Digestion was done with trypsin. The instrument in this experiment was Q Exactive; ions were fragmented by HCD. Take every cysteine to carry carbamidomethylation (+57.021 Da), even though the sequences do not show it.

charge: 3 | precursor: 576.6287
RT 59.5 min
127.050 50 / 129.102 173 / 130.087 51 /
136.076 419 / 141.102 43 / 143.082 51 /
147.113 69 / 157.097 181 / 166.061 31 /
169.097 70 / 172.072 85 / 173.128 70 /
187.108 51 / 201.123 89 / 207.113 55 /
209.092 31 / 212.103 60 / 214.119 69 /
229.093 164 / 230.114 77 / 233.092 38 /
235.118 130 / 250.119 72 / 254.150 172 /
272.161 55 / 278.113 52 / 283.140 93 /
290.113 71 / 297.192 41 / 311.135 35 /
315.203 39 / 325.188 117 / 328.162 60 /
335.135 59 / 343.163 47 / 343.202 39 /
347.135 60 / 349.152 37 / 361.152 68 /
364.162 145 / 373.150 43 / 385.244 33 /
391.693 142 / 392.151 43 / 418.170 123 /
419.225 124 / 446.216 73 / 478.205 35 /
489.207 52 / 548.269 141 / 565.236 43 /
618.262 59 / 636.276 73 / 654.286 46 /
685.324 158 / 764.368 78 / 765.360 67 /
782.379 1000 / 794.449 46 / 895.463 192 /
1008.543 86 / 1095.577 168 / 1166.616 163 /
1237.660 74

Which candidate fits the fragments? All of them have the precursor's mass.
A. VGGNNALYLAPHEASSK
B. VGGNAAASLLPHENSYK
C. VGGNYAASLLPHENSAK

The answer is C. The b and y ion matches total 4 for A, 4 for B and 15 for C.

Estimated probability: 99%
Fragment annotation: 129.102 = a2, 130.087 = y1-NH3, 136.076 = Imm-Y, 143.082 = int. AA, 147.113 = y1, 157.097 = b2, 172.072 = int. GN, 201.123 = y2-NH3, 212.103 = int. AAS-H2O, 214.119 = b3, 229.093 = int. GGN, 230.114 = int. AAS, 235.118 = int. PH, 250.119 = int. NY-CO, 254.150 = int. ASL-H2O, 272.161 = int. ASL, 278.113 = int. NY, 311.135 = b4-NH3, 328.162 = b4, 335.135 = int. GNY, 343.163 = y6²⁺, 349.152 = int. NYA, 364.162 = int. PHE, 385.244 = int. ASLL, 391.693 = y7²⁺, 419.225 = y4, 478.205 = int. PHEN, 548.269 = y5, 565.236 = int. PHENS, 636.276 = int. PHENSA, 685.324 = y6, 764.368 = y7-H2O, 765.360 = y7-NH3, 782.379 = y7, 895.463 = y8, 1008.543 = y9, 1095.577 = y10, 1166.616 = y11, 1237.660 = y12